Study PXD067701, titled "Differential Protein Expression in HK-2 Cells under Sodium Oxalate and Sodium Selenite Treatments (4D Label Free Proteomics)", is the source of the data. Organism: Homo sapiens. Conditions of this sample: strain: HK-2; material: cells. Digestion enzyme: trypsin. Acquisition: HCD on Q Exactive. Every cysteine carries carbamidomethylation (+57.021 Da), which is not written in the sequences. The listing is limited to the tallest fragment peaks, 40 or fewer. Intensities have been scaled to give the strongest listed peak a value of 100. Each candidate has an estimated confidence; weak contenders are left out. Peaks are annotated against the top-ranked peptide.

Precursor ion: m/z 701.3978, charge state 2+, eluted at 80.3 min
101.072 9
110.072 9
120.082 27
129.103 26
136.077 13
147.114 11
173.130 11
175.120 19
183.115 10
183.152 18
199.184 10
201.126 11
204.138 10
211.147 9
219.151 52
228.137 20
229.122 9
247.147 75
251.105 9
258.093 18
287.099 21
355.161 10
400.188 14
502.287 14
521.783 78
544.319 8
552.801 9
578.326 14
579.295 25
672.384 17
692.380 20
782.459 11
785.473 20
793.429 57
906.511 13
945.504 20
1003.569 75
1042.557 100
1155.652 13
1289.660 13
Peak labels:
y8	1042.557
y8²⁺	521.783
b2	247.147
a2	219.151
imm F	120.082
y7	945.504
y6	785.473
y1	175.120
int PC	258.093
int LP-CO	183.152
y5	672.384
y9²⁺	578.326
y9	1155.652
int LP	211.147
imm Q	101.072
Plausible peptides:
#1 FVLPCIQQIQR	99%
Chemical formula: C63H104N18O16S; Calculated monoisotopic mass: 1400.7598 Da; Precursor mass error: +15.1 ppm; Bond coverage: 6 of 10; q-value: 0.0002; From protein: Flotillin-1 (FLOT1, O75955); Residues: 30-40; Cleavage: one end was not made by the enzyme; Order taken from the database: F1-V2, Q7-Q10